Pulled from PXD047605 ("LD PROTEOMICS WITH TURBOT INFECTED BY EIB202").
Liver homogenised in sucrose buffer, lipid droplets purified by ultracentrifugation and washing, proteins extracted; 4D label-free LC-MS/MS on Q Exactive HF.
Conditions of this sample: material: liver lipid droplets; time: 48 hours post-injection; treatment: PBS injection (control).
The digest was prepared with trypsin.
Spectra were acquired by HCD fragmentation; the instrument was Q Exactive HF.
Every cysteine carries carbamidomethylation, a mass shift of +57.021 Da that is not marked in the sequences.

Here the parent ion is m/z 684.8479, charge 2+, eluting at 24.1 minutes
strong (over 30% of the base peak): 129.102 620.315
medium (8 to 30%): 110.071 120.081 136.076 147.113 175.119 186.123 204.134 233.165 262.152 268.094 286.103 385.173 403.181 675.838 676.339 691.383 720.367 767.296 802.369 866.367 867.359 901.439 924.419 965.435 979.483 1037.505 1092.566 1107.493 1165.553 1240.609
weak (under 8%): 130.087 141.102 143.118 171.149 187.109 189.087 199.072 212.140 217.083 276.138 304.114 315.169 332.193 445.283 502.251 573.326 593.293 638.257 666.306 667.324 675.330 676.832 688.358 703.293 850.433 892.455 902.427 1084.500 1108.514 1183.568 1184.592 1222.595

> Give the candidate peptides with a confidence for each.
KGSGFGFQDLQGK (prob. 0.99)

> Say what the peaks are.
Imm-F at 120.081 | y_1-H2O at 129.102 | y_1-NH3 at 130.087 | y_1 at 147.113 | b_2 at 186.123 | y_2-NH3 at 187.109 | y_2 at 204.134 | y_3-NH3 at 315.169 | y_3 at 332.193 | y_4 at 445.283 | precursor-H2O²⁺ at 675.838 | precursor-NH3²⁺ at 676.339 | y_6 at 688.358 | y_8 at 892.455 | b_9 at 924.419 | b_10 at 1037.505 | b_11 at 1165.553 | y_11 at 1183.568 | b_12 at 1222.595 | y_12 at 1240.609
Likely co-fragmented peptide: DTSVVVEM[+15.9949]DNSR (2+, m/z 684.31): y_1 at 175.119 | b_2 at 217.083 | y_2 at 262.152 | b_3 at 304.114 | b_4 at 403.181 | b_5 at 502.251 | y_5 at 638.257 | y_6 at 767.296 | y_7 at 866.367 | y_8 at 965.435